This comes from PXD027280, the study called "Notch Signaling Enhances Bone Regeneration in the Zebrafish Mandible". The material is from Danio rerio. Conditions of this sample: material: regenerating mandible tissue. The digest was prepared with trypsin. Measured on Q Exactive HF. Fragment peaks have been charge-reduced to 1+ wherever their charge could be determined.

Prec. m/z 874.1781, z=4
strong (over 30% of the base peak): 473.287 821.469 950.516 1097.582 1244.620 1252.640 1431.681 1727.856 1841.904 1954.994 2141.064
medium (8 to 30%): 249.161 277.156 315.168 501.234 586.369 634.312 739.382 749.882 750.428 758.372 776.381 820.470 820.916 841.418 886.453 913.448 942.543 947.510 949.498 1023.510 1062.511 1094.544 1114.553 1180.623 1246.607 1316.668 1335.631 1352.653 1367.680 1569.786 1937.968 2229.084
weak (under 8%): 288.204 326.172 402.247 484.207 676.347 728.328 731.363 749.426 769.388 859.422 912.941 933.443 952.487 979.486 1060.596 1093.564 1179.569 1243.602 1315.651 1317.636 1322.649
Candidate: LYSSPEVSFQQSWLNSAAFVSAAHFHANIER
Confidence: 0.99
Lower-ranked matches: none close
Theoretical neutral mass: 3492.6851 Da | Mass error: -0.5 ppm | Cleavages seen: 15 of 30 | From protein: Protein leg1a (leg1a, A5PF61) | Position in protein: 238-268 | Species: Danio rerio | Measured neutral mass: 3492.683 Da | Stretches of unproven order: L1-Y2, S3-V7, S8-Q11, V20-A22, H26-R31
What each peak is:
249.161: a2
277.156: b2
315.168: LNS internal
326.172: PEV internal
676.347: y12^2+
739.382: y6
749.882: y13^2+
758.372: b7-18
776.381: b7
820.916: y15^2+
886.453: y7
912.941: y17-17^2+
913.448: y17-17^2+ iso1
1023.510: y8
1062.511: y19-17^2+
1094.544: y9
1114.553: y20^2+
1335.631: b12-18
1569.786: y14
1727.856: y16
1841.904: y17
1937.968: y18-17
1954.994: y18
2141.064: y19